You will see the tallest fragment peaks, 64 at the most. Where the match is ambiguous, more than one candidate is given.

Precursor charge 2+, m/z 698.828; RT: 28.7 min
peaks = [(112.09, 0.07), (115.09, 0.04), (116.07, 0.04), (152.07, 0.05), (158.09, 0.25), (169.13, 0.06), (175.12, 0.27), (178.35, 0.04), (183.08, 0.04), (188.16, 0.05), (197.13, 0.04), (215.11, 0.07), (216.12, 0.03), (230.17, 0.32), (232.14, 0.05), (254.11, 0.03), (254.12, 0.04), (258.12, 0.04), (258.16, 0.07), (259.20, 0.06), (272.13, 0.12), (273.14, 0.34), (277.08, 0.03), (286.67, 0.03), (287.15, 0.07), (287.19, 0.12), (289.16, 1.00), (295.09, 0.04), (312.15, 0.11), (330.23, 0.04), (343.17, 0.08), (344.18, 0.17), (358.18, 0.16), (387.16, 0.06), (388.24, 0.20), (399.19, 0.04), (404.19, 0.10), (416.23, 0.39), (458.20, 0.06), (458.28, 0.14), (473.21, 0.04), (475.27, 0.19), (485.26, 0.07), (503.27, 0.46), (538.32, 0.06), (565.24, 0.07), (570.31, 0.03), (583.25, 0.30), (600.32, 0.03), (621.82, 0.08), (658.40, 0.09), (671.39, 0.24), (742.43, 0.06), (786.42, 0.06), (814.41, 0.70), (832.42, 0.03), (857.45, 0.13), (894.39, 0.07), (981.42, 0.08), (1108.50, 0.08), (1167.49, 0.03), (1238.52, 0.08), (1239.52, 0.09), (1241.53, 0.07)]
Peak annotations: no assignments
Leading candidate: none found

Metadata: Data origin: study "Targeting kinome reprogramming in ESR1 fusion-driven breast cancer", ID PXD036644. Species listed for the study: Homo sapiens and Mus musculus. Recorded for this sample: material: patient-derived xenograft tumor; clinical group: ER-positive breast cancer; fraction: 04. The enzyme used for digestion was trypsin. Instrument used: LTQ Orbitrap. Fragmentation used: HCD.